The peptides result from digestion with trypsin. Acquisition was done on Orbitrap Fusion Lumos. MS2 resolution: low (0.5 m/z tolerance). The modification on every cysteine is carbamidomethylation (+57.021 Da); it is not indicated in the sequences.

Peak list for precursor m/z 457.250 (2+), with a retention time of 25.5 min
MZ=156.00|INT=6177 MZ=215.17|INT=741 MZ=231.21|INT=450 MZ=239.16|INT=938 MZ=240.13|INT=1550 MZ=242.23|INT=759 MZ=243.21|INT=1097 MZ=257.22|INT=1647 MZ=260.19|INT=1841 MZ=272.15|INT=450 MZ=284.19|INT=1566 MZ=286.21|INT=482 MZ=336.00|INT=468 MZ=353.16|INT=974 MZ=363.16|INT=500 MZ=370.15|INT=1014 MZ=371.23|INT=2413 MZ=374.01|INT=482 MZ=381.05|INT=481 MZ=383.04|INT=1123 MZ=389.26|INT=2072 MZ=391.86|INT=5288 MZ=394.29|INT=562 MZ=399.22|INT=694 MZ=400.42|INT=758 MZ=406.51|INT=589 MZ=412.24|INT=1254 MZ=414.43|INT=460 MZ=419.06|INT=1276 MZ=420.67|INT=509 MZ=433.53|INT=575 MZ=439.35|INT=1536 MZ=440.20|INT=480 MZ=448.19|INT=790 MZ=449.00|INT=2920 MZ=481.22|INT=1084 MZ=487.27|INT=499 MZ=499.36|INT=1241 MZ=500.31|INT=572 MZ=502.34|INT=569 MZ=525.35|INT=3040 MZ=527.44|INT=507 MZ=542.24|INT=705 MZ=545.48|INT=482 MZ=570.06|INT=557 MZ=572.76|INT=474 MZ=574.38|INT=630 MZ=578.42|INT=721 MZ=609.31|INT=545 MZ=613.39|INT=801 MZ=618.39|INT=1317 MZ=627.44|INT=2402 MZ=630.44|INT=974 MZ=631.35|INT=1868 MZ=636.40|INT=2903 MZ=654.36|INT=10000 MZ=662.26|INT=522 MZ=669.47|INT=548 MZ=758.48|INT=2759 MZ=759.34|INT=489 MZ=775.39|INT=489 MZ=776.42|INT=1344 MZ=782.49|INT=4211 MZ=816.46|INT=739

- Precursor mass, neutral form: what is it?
  912.485 Da, obtained as 2 × (m/z − 1.00728).

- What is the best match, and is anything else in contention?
  #1 MKELQKH (prob. 99%)

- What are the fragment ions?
  156.00  y1
242.23  b2-H2O
243.21  b2-NH3
260.19  b2
284.19  y2
371.23  b3-H2O
389.26  b3
391.86  y6++
394.29  y3-H2O
412.24  y3
502.34  b4
525.35  y4
613.39  b5-NH3
630.44  b5
636.40  y5-H2O
654.36  y5
758.48  b6
759.34  b6 isotope
782.49  y6